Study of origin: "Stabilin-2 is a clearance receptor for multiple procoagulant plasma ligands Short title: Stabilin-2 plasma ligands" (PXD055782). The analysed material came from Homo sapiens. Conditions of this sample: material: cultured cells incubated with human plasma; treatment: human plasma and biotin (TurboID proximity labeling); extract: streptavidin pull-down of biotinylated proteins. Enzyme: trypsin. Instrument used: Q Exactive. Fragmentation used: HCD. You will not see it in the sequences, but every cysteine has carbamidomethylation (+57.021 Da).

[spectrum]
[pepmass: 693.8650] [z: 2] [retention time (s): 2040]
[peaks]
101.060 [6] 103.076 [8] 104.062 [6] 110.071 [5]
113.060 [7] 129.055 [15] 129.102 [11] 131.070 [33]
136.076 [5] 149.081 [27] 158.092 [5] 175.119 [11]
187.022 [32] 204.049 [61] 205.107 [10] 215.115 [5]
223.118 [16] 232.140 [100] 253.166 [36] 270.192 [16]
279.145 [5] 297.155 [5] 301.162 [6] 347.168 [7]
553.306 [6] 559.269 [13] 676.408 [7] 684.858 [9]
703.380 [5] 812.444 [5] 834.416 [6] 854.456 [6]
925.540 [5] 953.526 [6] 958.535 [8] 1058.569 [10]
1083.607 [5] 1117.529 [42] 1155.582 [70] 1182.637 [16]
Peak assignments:
  175.119 y(1)
  232.140 y(2)
  347.168 y(3)
  703.380 y(7)
  834.416 y(8)
  1117.529 y(11)
  559.269 y(11)(2+)
  270.192 b(2)
  553.306 b(5)
  854.456 b(8)
  953.526 b(9)
  1155.582 b(11)
  158.092 y(1)-NH3
  215.115 y(2)-NH3
  253.166 b(2)-NH3
  684.858 p-H2O(2+)
Interpretation: LRPGEMGIVSN(deam)GR, probability 99%
Formula: C57H99N19O19S
Calculated mass: 1385.7085 Da
Error: +5.0 ppm
Backbone bonds with an ion: 8 of 12
Source protein: UDP-glucose:glycoprotein glucosyltransferase 2 (UGGT2, Q9NYU1)
Position in protein: 866-878
Protein's organism: Homo sapiens
Observed mass: 1385.715 Da
Residues the ladder does not order: L1-R2, P3-E5, G7-I8